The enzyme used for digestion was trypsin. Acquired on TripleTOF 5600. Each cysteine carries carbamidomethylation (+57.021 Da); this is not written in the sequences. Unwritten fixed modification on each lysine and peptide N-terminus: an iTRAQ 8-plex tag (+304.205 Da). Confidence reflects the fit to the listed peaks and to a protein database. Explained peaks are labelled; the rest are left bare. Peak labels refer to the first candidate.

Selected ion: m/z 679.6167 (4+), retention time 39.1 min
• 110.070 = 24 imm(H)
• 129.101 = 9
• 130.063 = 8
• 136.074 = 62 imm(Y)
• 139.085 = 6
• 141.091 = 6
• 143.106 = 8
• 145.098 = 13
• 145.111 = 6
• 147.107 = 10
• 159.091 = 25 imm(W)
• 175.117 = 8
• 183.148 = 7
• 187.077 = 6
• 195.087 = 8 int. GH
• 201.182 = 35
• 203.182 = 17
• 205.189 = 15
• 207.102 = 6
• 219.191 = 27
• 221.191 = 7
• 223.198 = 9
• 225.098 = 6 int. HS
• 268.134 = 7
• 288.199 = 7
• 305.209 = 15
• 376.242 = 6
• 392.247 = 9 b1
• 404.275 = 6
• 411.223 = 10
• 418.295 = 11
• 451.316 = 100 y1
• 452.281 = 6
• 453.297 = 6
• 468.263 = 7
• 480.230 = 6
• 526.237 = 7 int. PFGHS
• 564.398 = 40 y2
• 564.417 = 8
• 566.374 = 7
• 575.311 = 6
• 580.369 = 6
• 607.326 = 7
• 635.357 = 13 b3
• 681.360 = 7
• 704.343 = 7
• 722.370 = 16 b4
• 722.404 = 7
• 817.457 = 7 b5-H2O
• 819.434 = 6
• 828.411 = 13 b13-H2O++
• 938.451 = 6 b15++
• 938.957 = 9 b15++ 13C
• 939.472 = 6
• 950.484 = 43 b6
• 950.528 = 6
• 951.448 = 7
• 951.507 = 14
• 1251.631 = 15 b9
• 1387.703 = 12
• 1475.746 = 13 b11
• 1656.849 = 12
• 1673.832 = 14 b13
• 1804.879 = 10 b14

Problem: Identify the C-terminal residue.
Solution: Residue: lysine (K).

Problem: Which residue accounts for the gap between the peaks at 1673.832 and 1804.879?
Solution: Measured gap 131.047 versus residue mass 131.040: a match to methionine (M).

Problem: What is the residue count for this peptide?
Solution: 19 residues.

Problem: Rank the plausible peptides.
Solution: {"SGWSIDPFGHSPTMAYLLK": "confident, 99%"}

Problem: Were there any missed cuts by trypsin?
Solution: None present.

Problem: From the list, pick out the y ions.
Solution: y1 and y2.

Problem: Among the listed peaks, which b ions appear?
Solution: b1, b3, b4, b6, b9, b11, b13, b14 and b15.